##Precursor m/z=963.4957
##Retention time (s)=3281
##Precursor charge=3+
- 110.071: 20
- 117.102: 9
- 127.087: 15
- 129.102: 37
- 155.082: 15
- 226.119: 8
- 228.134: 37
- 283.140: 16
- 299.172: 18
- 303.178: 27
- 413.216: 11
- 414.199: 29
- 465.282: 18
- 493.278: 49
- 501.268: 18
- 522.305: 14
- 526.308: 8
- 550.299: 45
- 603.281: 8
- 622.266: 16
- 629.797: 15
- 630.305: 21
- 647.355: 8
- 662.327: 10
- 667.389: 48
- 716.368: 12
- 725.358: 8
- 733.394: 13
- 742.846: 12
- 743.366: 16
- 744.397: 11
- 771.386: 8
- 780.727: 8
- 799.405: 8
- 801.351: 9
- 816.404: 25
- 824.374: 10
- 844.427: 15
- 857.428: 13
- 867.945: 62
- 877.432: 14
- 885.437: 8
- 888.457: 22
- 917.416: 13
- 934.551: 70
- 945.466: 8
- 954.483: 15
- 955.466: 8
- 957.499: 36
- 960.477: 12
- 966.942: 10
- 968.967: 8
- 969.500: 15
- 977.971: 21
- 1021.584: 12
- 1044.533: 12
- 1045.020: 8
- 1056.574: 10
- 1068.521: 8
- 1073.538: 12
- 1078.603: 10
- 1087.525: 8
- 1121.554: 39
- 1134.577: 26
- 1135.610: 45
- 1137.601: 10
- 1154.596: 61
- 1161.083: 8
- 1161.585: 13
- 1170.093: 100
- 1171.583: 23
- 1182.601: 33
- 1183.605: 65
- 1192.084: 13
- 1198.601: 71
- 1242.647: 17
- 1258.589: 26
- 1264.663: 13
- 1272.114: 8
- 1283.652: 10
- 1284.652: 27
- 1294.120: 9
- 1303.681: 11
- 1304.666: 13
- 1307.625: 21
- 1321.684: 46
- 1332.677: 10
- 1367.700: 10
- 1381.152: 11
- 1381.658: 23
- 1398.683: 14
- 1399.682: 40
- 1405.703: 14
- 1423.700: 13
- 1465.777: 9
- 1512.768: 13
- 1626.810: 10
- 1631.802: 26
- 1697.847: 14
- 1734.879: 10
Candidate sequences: no confident match
Observed mass: 2887.465 Da

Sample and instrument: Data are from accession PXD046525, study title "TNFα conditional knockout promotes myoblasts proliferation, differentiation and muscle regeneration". The specimen is from Mus musculus. The enzyme used for digestion was trypsin. The instrument in this experiment was Orbitrap Exploris 480; ions were fragmented by HCD.